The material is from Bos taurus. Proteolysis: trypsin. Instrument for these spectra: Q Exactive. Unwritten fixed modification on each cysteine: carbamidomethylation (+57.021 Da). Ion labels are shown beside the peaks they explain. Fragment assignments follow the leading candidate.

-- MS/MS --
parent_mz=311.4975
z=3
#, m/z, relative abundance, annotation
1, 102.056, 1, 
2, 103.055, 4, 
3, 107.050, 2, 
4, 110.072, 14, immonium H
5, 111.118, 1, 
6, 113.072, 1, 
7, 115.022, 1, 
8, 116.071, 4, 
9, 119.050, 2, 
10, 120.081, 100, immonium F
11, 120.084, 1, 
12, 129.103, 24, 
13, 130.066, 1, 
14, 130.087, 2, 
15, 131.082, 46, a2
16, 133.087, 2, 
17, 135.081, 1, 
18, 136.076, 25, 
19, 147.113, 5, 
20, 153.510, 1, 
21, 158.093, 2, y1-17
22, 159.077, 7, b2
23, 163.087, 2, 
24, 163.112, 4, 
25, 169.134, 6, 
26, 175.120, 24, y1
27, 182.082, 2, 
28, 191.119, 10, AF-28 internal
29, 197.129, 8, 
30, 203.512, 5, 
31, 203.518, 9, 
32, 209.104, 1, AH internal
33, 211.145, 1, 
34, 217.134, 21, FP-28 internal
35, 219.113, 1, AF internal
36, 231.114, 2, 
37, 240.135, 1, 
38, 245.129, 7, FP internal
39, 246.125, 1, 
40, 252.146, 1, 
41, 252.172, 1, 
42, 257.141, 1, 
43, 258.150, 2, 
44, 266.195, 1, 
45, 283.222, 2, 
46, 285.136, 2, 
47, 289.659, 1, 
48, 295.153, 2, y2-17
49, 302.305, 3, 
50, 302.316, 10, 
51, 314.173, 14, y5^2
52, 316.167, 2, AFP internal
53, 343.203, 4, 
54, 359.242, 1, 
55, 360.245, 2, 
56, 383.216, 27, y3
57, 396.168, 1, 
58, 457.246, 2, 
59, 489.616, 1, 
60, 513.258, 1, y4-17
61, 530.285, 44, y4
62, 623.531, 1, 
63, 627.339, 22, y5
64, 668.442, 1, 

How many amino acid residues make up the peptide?
Its length is 8 residues.

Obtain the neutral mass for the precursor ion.
That works out to 931.471 Da: (m/z − 1.00728) × 3.

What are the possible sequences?
SAFPFAHR
Est. probability: 0.99